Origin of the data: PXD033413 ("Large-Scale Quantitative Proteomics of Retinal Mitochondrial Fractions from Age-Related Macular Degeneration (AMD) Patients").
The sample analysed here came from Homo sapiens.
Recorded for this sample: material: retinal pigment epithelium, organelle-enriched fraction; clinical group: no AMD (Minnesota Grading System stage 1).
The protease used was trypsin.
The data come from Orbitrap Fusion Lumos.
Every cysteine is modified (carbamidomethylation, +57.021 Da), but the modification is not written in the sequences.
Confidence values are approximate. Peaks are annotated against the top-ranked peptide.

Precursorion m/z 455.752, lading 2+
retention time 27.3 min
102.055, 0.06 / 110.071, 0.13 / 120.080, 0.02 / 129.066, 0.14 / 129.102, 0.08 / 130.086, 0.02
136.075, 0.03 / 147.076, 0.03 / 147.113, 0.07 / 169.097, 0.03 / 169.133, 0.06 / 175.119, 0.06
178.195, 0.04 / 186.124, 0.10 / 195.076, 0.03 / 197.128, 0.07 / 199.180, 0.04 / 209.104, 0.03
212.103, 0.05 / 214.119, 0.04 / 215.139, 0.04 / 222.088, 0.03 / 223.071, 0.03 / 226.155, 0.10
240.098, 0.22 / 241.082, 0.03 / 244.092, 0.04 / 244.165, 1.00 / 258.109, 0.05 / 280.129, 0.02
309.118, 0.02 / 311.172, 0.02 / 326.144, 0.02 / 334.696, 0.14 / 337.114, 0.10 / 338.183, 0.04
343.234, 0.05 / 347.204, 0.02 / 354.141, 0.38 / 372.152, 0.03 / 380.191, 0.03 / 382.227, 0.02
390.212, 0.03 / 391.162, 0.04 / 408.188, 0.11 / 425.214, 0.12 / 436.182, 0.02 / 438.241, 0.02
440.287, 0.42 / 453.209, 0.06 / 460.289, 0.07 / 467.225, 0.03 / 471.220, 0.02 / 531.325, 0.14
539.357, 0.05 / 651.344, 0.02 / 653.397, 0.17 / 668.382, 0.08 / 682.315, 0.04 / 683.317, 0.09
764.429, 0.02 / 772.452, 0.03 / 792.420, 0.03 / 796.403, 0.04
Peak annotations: 147.113 = y1; 244.165 = y2; 343.234 = y3; 440.287 = y4; 539.357 = y5; 653.397 = y6; 258.109 = b2; 372.152 = b3; 471.220 = b4; 129.102 = y1-H2O; 130.086 = y1-NH3; 226.155 = y2-H2O; 764.429 = y7-NH3; 240.098 = b2-H2O; 241.082 = b2-NH3; 354.141 = b3-H2O; 453.209 = b4-H2O; 102.055 = a1; 169.133 = internal VP-CO; 186.124 = internal NV-CO; 197.128 = internal VP; 214.119 = internal NV; 311.172 = internal NVP
Top candidate: EQNVPVPK
Confidence: very strong
Chemical formula: C40H67N11O13; Monoisotopic mass: 909.4920 Da; Share of listed intensity explained: 60%; Bonds covered: 6 of 7; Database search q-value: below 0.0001; Order not fixed by the main ion series: E1-Q2